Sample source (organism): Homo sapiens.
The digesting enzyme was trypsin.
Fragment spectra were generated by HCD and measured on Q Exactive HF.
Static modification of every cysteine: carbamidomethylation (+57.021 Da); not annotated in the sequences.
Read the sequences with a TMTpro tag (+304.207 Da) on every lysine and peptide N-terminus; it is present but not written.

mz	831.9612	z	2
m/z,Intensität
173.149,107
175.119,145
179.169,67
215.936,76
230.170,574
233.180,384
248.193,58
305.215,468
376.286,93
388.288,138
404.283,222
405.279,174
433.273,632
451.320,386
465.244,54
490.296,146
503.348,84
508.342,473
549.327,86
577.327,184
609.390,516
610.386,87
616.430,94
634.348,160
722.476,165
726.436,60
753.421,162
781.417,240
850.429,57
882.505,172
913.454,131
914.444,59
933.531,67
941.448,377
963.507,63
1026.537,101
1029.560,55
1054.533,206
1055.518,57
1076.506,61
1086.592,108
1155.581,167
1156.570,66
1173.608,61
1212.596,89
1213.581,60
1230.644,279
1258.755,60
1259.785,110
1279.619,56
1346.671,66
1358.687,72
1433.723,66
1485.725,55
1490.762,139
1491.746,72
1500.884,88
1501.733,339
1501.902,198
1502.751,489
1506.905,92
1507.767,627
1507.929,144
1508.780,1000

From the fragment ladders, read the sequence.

The precursor has m/z 831.9612 and charge 2+, which gives a neutral mass of 1661.908 Da.

y series, C-terminal end first, starting from the mass of water plus a proton (19.018):
y1 451.320: +432.302 = K(+304.21)
y2 508.342: +57.022 = G
y3 609.390: +101.048 = T
y4 722.476: +113.086 = L/I
y5 882.505: +160.029 = C(+57.02)
y7 1086.592: +204.087 = maybe F + G; order not shown
y9 1230.644: +144.052 = maybe G + S; order not shown
From the last y ion to the whole peptide (MH+): 432.27 = Q with the terminal +304.21

Here is the b series, read from the N-terminus and starting from a proton (1.007):
b1 433.273: +432.266 = Q with the terminal +304.21
b2 490.296: +57.023 = G
b3 577.327: +87.031 = S
b4 634.348: +57.021 = G
b5 781.417: +147.069 = F
b6 941.448: +160.031 = C(+57.02)
b7 1054.533: +113.085 = L/I
b8 1155.581: +101.048 = T
b9 1212.596: +57.015 = G
Subtract the last b ion from the whole peptide (MH+, less water): 432.31 = K(+304.21)

Calculated mass 1661.906 Da; matched peptide QGSGFCITGK. Telling L from I takes more than these masses.

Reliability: confident, 99%
Peaks accounted for: 305.215: tag ion, 405.279: a1, 433.273: b1, 451.320: y1, 490.296: b2, 508.342: y2, 549.327: a3, 577.327: b3, 609.390: y3, 634.348: b4, 722.476: y4, 753.421: a5, 781.417: b5, 882.505: y5, 913.454: a6, 941.448: b6, 1026.537: a7, 1054.533: b7, 1086.592: y7, 1155.581: b8, 1212.596: b9, 1230.644: y9